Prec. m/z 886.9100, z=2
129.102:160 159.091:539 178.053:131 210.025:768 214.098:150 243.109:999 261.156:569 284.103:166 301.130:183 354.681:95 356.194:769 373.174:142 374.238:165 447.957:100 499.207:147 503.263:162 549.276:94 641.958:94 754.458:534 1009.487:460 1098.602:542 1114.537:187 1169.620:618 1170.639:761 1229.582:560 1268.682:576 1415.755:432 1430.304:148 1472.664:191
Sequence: WNGWGYSDSQFAINK, probability 0.90
Matched intensity: 29%; Cleavages seen: 5 of 14; Organism: Caenorhabditis elegans; Order not fixed by the main ion series: W1-N2, G3-W4, G5-Y6, S7-A12, N14-K15
Marked peaks: y2 = 261.16; y11 = 1229.58; W immonium = 159.09; y9 = 1009.49; y13 = 1472.66; b2 = 301.13; b2-NH3 = 284.10; y3 = 374.24; y1-H2O = 129.10
Likely also present: NQLFVASEQPNLAALR [z=2] - b2 = 243.11; b3 = 356.19; b4 = 503.26; y7 = 754.46; y11 = 1169.62; y13 = 1415.76

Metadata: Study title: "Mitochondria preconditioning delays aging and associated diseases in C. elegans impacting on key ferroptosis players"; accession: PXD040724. In terms of species, the sample is from Caenorhabditis elegans. Experimental condition: material: whole worms; extract: tryptic digest of worm lysate. Digested with trypsin. Instrument: Q Exactive.